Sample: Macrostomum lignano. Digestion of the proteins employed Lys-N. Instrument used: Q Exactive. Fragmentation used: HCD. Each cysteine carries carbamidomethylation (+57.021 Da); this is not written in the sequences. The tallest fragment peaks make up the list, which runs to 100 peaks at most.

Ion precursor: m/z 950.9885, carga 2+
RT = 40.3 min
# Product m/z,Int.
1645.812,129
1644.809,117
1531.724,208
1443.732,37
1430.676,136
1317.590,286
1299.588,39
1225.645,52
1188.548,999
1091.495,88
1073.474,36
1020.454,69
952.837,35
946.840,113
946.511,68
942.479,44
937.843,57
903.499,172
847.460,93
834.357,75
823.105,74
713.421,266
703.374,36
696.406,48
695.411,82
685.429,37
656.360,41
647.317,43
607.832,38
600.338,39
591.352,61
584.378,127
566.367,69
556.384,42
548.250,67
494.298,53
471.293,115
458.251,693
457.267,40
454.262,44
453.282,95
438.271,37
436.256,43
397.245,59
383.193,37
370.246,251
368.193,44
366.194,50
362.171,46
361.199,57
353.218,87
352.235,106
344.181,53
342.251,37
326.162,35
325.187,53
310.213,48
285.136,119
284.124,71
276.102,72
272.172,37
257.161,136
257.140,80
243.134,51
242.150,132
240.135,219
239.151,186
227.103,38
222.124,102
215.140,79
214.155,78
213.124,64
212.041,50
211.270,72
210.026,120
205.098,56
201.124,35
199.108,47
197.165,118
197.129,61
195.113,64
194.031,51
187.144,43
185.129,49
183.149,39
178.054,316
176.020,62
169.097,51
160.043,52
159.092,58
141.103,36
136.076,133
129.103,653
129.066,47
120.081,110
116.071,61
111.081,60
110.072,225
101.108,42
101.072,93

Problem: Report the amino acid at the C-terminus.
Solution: It is proline (P).

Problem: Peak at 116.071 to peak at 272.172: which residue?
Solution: Difference 156.101, in line with arginine (R) (residue mass 156.101).

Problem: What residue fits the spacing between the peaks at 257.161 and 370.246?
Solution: It works out to 113.085, which fits leucine or isoleucine (L/I) (residue mass 113.084).

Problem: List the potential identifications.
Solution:
1. KQITLEPASVTCDWRP | very strong

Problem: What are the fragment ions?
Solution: 116.071 = y1 +P, 272.172 = y2 +R, 458.251 = y3 +W, 834.357 = y6 +TCD, 1020.454 = y8 +SV, 1091.495 = y9 +A, 1188.548 = y10 +P, 1317.590 = y11 +E, 1430.676 = y12 +L, 1531.724 = y13 +T, 1644.809 = y14 +I, 257.161 = b2 +KQ, 370.246 = b3 +I, 471.293 = b4 +T, 584.378 = b5 +L, 713.421 = b6 +E, 1299.588 = y11-H2O, 239.151 = b2-H2O, 240.135 = b2-NH3, 352.235 = b3-H2O, 353.218 = b3-NH3, 453.282 = b4-H2O, 566.367 = b5-H2O, 695.411 = b6-H2O, 101.108 = a1, 342.251 = a3, 556.384 = a5, 685.429 = a6, 942.479 = precursor-NH3^2, 141.103 = int(PA-CO), 169.097 = int(PA), 187.144 = int(IT-CO), 197.129 = int(IT-H2O), 199.108 = int(EP-CO), 201.124 = int(VT), 214.155 = int(QI-CO), 215.140 = int(IT), 227.103 = int(EP), 242.150 = int(QI), 243.134 = int(LE), 344.181 = int(TLE), 457.267 = int(ITLE), 101.072 = imm(Q), 159.092 = imm(W), 1645.812 = y14 13C

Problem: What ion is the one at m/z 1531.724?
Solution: That peak, m/z 1531.724, is y13: the last 13 residues (TLEPASVTCDWRP), charge 1+.